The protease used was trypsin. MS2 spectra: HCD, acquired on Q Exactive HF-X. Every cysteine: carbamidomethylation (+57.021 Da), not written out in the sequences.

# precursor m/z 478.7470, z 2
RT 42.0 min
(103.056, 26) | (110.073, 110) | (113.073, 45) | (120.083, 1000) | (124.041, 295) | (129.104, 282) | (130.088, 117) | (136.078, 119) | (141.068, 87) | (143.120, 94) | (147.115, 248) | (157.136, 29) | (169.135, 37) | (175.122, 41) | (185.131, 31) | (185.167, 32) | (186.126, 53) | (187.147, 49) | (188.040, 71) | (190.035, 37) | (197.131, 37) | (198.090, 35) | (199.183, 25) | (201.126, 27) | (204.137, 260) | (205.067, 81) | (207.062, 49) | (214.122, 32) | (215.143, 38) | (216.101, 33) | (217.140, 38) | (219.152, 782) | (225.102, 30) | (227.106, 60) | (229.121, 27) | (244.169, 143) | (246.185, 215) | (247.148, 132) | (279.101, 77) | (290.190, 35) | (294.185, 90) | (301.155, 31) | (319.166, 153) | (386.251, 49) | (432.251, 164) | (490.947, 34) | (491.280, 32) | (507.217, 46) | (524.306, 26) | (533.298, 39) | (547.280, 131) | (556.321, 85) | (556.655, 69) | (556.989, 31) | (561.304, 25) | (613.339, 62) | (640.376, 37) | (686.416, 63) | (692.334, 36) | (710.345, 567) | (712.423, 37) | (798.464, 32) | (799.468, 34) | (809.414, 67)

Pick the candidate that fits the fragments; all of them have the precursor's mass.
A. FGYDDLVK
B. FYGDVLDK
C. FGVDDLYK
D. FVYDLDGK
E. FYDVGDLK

Select D (FVYDLDGK). Looking at matched b and y ions, we get 3 for A, 2 for B, 2 for C, 8 for D and 3 for E.

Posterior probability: 99%
Explained peaks: 120.08 is immonium F, 129.10 is y1-H2O, 130.09 is y1-NH3, 136.08 is immonium Y, 147.12 is y1, 186.13 is y2-H2O, 201.13 is internal-DL-CO, 204.14 is y2, 219.15 is a2, 229.12 is internal-DL, 247.15 is b2, 279.10 is internal-YD, 301.16 is y3-H2O, 319.17 is y3, 432.25 is y4, 507.22 is internal-YDLD, 547.28 is y5, 692.33 is y6-H2O, 710.35 is y6, 809.41 is y7